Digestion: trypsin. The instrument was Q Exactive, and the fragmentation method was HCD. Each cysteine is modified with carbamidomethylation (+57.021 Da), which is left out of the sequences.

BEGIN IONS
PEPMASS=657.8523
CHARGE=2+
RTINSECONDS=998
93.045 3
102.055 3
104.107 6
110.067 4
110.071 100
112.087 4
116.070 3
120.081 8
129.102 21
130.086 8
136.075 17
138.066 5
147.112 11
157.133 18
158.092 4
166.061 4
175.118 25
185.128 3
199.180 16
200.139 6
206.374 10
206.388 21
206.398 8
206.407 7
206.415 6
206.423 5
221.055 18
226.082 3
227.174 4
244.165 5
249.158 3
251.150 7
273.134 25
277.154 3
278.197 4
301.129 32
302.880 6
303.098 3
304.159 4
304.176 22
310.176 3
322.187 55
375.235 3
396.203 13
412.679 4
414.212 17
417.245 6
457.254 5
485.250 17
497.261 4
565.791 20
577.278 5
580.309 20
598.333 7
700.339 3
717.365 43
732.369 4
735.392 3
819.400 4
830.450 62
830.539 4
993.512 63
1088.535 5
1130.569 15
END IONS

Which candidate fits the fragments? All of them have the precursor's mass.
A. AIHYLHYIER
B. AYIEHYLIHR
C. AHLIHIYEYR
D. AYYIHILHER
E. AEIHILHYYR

The peptide is AIHYLHYIER (A). Match counts for b and y ions: 15 for A, 1 for B, 4 for C, 2 for D and 1 for E.

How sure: 99%
Fragment matches:
| m/z | ion |
|---|---|
| 110.071 | imm(H) |
| 993.512 | y7 |
| 830.450 | y6 |
| 322.187 | b3 |
| 717.365 | y5 |
| 301.129 | internal HY |
| 273.134 | internal HY-CO |
| 175.118 | y1 |
| 304.176 | b3-H2O |
| 565.791 | y8²⁺ |
| 580.309 | y4 |
| 157.133 | a2 |
| 136.075 | imm(Y) |
| 414.212 | internal IHY |
| 485.250 | b4 |
| 1130.569 | y8 |
| 598.333 | b5 |
| 251.150 | internal IH |
| 417.245 | y3 |
| 457.254 | a4 |
| 577.278 | internal YLHY |
| 158.092 | y1-NH3 |
| 304.159 | y2 |
| 497.261 | y7²⁺ |
| 112.087 | imm(R-NH3) |
| 185.128 | b2 |
| 735.392 | b6 |
| 249.158 | internal YL-CO |
| 102.055 | imm(E) |
| 700.339 | y5-NH3 |
| 277.154 | internal YL |